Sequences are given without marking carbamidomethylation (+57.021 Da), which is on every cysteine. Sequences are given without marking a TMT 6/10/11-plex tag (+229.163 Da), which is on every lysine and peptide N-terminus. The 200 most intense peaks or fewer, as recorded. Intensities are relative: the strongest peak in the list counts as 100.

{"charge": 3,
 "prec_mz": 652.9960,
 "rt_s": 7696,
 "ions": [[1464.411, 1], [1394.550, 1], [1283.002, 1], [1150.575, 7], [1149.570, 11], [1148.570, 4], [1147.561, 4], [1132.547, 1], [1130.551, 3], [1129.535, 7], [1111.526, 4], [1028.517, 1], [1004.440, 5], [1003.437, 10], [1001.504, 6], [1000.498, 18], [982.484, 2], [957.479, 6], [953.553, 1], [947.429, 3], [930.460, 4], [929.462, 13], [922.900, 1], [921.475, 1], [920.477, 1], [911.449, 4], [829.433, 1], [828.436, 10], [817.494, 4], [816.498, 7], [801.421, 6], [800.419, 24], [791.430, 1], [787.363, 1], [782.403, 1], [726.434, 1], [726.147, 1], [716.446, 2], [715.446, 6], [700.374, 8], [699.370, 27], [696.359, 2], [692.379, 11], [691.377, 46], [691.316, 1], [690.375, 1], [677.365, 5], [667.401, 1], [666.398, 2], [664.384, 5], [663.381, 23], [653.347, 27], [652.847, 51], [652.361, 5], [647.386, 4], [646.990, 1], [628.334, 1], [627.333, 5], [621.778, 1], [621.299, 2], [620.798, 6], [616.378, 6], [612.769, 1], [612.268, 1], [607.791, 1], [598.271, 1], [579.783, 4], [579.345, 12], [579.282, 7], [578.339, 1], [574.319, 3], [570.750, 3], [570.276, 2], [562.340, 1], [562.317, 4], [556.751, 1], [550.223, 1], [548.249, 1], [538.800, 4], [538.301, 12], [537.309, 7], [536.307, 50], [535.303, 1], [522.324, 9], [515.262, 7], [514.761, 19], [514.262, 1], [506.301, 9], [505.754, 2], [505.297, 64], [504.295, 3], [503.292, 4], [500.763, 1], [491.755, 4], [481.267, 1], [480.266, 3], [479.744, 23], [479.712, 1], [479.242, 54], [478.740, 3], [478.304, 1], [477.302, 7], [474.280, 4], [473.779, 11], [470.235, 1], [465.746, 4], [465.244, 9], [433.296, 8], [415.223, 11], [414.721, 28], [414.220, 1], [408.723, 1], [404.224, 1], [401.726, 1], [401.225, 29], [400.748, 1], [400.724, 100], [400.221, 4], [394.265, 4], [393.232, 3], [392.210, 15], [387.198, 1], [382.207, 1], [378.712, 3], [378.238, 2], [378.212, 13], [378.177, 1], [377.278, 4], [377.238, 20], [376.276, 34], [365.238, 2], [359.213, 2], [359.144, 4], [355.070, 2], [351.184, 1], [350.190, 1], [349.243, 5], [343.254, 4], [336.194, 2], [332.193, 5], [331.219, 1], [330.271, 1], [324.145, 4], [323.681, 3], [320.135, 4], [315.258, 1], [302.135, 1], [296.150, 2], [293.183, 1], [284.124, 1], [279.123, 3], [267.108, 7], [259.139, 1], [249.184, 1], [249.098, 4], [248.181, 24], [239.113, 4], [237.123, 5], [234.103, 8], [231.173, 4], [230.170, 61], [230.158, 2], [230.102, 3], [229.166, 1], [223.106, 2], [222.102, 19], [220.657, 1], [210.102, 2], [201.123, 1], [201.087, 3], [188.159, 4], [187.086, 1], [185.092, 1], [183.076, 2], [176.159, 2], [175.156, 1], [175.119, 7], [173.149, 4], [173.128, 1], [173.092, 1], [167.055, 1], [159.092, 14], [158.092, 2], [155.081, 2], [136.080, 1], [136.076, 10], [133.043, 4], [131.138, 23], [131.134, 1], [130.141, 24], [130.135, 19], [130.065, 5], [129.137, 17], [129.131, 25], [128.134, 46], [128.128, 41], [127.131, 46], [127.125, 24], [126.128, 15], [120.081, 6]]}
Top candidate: FQWHEAETYCK
Conf.: 99%
PTMs: only the fixed ones
Monoisotopic mass: 1955.9606 Da
Precursor mass error: +2.9 ppm
Share of listed intensity explained: 62%
Protein: Macrophage mannose receptor 1 (MRC1, P22897)
Protein positions: 1114-1124
Observed mass: 1955.966 Da
Residues the ladder does not order: none
Fragment assignments:
376.28	y1
536.31	y2
699.37	y3
350.19	y3(2+)
800.42	y4
929.46	y5
1000.50	y6
1129.54	y7
377.24	b1
505.30	b2
691.38	b3
828.44	b4
414.72	b4(2+)
957.48	b5
479.24	b5(2+)
1028.52	b6
514.76	b6(2+)
579.28	b7(2+)
782.40	y4-H2O
911.45	y5-H2O
982.48	y6-H2O
1111.53	y7-H2O
470.24	b5-H2O(2+)
505.75	b6-H2O(2+)
570.28	b7-H2O(2+)
620.80	b8-H2O(2+)
349.24	a1
477.30	a2
663.38	a3
646.99	p-H2O(3+)
173.09	int EA-CO
183.08	int EA-H2O
201.09	int EA
239.11	int HE-CO
249.10	int HE-H2O
267.11	int HE
284.12	int AET-H2O
296.15	int WH-CO
302.14	int AET
324.15	int WH
120.08	F immonium
133.04	C(cam) immonium
136.08	Y immonium
159.09	W immonium
230.17	whole tag
126.13	tag reporter
127.13	tag reporter
127.13	tag reporter
128.13	tag reporter
128.13	tag reporter
129.13	tag reporter
129.14	tag reporter
130.14	tag reporter
130.14	tag reporter
131.13	tag reporter
131.14	tag reporter
231.17	whole tag M+1
377.28	y1 M+1
415.22	b4(2+) M+1
478.30	a2 M+1
479.74	b5(2+) M+1
506.30	b2 M+1
515.26	b6(2+) M+1
537.31	y2 M+1
579.78	b7(2+) M+1
621.30	b8-H2O(2+) M+1
664.38	a3 M+1
692.38	b3 M+1
700.37	y3 M+1
801.42	y4 M+1
829.43	b4 M+1
930.46	y5 M+1
1001.50	y6 M+1

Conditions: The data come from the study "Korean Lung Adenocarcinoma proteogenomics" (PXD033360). Sample from Homo sapiens. Conditions of this sample: material: lung tissue; clinical group: never-smoker lung adenocarcinoma without EGFR or ALK alteration; extract: tryptic peptides, high-pH reversed-phase fraction, global proteome; fraction: 1. Protein cleavage by trypsin. The instrument was Q Exactive, and the fragmentation method was HCD.